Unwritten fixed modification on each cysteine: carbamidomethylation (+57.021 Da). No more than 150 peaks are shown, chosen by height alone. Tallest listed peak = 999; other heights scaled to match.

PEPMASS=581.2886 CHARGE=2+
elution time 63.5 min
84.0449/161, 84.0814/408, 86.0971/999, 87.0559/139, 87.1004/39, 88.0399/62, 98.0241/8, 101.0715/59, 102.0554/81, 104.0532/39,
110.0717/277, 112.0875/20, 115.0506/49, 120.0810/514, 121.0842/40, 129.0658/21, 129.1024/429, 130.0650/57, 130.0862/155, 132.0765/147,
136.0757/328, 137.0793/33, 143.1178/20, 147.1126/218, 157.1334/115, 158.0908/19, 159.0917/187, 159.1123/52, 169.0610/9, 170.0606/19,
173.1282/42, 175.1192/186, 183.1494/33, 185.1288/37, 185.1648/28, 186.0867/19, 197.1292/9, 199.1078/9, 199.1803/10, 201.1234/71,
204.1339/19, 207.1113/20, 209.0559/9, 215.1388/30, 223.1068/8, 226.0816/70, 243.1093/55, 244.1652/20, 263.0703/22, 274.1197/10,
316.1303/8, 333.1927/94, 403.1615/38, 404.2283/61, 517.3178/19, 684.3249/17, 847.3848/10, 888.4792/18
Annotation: [(147.1126, "y1 +K"), (333.1927, "y2 +W"), (404.2283, "y3 +A"), (517.3178, "y4 +I"), (243.1093, "b2 +NQ"), (129.1024, "y1-H2O"), (130.0862, "y1-NH3"), (226.0816, "b2-NH3"), (87.0559, "a1"), (403.1615, "int SWE"), (84.0449, "immonium E-H2O"), (84.0814, "immonium K-NH3"), (86.0971, "immonium L/I"), (101.0715, "immonium Q"), (102.0554, "immonium E"), (159.0917, "immonium W"), (87.1004, "immonium L/I M+1")]
Candidate: NQSWEIAWK
Match probability: 0.98
Not ruled out: -
Modified residues: none; Calculated mass: 1160.5615 Da; Mass error: +1.0 ppm; Bond coverage: 5 of 8; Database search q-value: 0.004; Neutral mass: 1160.563 Da

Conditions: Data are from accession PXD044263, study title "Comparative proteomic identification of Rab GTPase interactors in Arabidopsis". The material is from Arabidopsis thaliana. Experimental condition: strain: Col-0; material: roots; treatment: naphthyl acetic acid; dose: 5 µM; time: 3 days after treatment (17 days growth); medium: 0.3x Murashige and Skoog, 1% sucrose, liquid; extract: anti-GFP co-immunoprecipitation of crosslinked microsomes. For digestion, trypsin was used. Instrument used: Q Exactive.